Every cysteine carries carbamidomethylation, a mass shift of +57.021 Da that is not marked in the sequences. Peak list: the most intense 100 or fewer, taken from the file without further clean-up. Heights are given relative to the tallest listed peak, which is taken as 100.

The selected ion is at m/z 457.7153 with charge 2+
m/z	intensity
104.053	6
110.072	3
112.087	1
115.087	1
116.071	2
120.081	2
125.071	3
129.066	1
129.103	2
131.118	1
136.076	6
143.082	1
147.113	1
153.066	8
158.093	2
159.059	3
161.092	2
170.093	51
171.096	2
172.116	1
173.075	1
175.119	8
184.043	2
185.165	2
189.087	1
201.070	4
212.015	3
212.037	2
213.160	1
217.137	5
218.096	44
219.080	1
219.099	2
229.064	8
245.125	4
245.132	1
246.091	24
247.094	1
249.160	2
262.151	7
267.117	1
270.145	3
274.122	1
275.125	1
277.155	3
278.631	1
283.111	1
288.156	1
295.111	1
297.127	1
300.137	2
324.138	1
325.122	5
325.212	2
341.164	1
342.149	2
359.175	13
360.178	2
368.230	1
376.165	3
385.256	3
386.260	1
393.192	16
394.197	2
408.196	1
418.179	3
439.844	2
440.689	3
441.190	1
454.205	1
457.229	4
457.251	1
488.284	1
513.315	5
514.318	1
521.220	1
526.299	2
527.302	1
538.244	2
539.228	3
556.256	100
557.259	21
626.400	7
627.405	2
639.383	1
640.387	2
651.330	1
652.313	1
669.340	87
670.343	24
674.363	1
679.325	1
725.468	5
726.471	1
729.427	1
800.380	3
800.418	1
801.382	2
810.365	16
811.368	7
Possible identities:
1. NMIYMSR [99%]
Modifications: none
Monoisotopic mass: 913.4150 Da
Mass error: +1.2 ppm
Explained intensity: 69%
Bonds covered: 6 of 6
Neutral mass: 913.416 Da
Residues the ladder does not order: none
Ions assigned:
y4	556.256
y5	669.340
a2	218.096
y5 isotope	670.343
b2	246.091
y4 isotope	557.259
y3	393.192
b3	359.175
b2-17	229.064
y1	175.119
y2	262.151
immonium M	104.053
immonium Y	136.076
internal MI-28	217.137
internal MS-18	201.070
y2-17	245.125
y6	800.380
y3-17	376.165
internal IY	277.155
y4-17	539.228
b3-17	342.149
a2 isotope	219.099
b3 isotope	360.178
internal IY-28	249.160
y6 isotope	801.382
y4-18	538.244
y1-17	158.093
y3 isotope	394.197
internal YM-28	267.117
y5-18	651.330
y5-17	652.313
b2 isotope	247.094
immonium R-17	112.087
internal YM	295.111
internal MIY	408.196
y4^2	278.631
b3-18	341.164
internal MI	245.132
internal MS	219.080

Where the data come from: Sample species: Homo sapiens. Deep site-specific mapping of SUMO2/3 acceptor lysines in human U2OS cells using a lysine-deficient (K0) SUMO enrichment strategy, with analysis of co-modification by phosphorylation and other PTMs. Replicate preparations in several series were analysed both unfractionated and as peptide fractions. Sample conditions: strain: U2OS; material: cells; method: Q Exactive HF; fraction: F4. Digest: trypsin. Fragmentation used: HCD.